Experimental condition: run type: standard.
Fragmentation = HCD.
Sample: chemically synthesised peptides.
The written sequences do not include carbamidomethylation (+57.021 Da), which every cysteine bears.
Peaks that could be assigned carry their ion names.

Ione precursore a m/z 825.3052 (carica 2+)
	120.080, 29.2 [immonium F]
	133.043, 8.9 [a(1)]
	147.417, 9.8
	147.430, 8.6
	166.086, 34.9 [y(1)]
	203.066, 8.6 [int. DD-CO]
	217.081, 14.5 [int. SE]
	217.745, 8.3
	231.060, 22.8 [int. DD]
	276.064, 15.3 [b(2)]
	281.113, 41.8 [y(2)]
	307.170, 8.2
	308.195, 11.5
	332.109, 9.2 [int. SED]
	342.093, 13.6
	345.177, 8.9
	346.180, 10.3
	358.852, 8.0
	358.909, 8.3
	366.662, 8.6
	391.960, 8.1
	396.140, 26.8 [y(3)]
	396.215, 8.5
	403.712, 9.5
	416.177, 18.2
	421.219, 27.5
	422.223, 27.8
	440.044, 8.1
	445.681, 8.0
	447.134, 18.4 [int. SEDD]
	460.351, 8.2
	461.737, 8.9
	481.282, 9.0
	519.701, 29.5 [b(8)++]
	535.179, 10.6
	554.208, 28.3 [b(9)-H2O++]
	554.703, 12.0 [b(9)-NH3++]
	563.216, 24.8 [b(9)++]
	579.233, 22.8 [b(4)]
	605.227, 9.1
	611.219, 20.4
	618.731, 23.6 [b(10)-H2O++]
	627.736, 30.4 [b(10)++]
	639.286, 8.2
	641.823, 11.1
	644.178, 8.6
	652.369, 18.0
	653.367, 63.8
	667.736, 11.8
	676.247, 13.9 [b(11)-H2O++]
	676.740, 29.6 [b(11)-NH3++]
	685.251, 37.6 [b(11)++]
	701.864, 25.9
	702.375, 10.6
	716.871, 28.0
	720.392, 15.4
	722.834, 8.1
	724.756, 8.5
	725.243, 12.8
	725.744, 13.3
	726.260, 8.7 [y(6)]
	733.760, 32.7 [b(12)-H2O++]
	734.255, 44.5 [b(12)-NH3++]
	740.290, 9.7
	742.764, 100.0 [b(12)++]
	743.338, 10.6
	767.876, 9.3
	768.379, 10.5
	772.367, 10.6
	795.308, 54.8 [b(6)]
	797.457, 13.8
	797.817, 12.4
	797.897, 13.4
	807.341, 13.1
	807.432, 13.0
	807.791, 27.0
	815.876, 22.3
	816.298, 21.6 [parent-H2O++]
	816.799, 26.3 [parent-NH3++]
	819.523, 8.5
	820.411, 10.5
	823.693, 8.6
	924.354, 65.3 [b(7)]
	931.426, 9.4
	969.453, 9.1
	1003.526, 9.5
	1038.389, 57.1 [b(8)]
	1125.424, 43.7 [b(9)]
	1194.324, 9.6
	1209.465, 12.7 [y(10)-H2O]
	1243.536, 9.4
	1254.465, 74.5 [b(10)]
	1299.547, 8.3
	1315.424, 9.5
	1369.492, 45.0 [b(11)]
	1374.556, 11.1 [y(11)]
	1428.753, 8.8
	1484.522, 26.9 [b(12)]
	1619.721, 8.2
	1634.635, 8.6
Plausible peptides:
1. CDFRSEENSEDDF, probability 99%
Mods: only the fixed ones; Chemical formula: C66H92N18O30S; Error: +0.7 ppm; Intensity explained: 58%